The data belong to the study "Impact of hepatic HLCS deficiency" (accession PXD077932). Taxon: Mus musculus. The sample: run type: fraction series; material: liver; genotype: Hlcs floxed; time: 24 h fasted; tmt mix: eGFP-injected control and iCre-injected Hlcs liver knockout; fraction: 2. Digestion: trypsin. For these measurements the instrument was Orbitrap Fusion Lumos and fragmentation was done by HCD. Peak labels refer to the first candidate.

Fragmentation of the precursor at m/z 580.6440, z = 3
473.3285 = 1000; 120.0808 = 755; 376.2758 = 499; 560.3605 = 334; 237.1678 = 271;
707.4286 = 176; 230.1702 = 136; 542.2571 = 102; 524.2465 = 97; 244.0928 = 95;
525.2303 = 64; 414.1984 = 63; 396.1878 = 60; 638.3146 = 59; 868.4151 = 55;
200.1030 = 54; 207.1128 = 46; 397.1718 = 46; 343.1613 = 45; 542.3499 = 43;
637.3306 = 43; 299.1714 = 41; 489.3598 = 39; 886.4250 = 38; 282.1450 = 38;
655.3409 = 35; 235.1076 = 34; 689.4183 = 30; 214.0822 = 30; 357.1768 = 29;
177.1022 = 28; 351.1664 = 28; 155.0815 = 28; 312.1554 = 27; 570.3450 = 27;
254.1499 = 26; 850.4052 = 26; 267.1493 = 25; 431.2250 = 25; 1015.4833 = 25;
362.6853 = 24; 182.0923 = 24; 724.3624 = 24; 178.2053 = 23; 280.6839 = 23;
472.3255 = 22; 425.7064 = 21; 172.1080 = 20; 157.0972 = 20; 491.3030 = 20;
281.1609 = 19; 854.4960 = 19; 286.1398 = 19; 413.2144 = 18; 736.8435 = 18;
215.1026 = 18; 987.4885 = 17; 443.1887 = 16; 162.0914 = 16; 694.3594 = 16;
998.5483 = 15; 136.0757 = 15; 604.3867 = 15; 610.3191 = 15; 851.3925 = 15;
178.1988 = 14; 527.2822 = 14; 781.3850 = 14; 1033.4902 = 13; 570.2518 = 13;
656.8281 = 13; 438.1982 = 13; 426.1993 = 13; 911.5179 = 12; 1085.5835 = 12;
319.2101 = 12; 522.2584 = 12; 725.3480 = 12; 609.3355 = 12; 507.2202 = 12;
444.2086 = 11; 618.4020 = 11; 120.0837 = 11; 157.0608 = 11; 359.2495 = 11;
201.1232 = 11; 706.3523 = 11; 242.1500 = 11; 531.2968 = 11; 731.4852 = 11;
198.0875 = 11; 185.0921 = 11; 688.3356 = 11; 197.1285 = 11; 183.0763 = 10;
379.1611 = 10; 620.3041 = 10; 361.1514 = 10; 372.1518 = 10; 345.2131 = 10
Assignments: 376.2758 is y1 +K[TMT6plex], 473.3285 is y2 +P, 237.1678 is y2^2, 560.3605 is y3 +S, 280.6839 is y3^2, 707.4286 is y4 +F, 854.4960 is y5 +F, 911.5179 is y6 +G, 998.5483 is y7 +S, 1085.5835 is y8 +S, 200.1030 is b2 +QA, 299.1714 is b3 +V, 414.1984 is b4 +D, 542.2571 is b5 +Q, 655.3409 is b6 +I, 886.4250 is b9 +SSG, 1033.4902 is b10 +F, 359.2495 is y1-17, 542.3499 is y3-18, 689.4183 is y4-18, 345.2131 is y4-18^2, 182.0923 is b2-18, 183.0763 is b2-17, 281.1609 is b3-18, 282.1450 is b3-17, 396.1878 is b4-18, 397.1718 is b4-17, 524.2465 is b5-18, 525.2303 is b5-17, 637.3306 is b6-18, 638.3146 is b6-17, 724.3624 is b7-18, 725.3480 is b7-17, 868.4151 is b9-18, 1015.4833 is b10-18, 172.1080 is a2, 157.0972 is SP-28 internal, 185.0921 is SP internal, 201.1232 is IS internal, 207.1128 is FS-28 internal, 215.1026 is VD internal, 235.1076 is FS internal, 242.1500 is QI internal, 244.0928 is DQ internal, 286.1398 is AVD internal, 343.1613 is VDQ internal, 357.1768 is DQI internal, 379.1611 is SSGF internal, 444.2086 is DQIS internal, 120.0808 is immonium F, 230.1702 is tag ion
Leading candidate: QAVDQISSGFFSPK[TMT6plex]
Estimated confidence: 99%
Alternatives: -
Chemical formula: C76[13C]4H123N18[15N]O24
Backbone bonds with an ion: 12 of 13
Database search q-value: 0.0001
Taxon: Mus musculus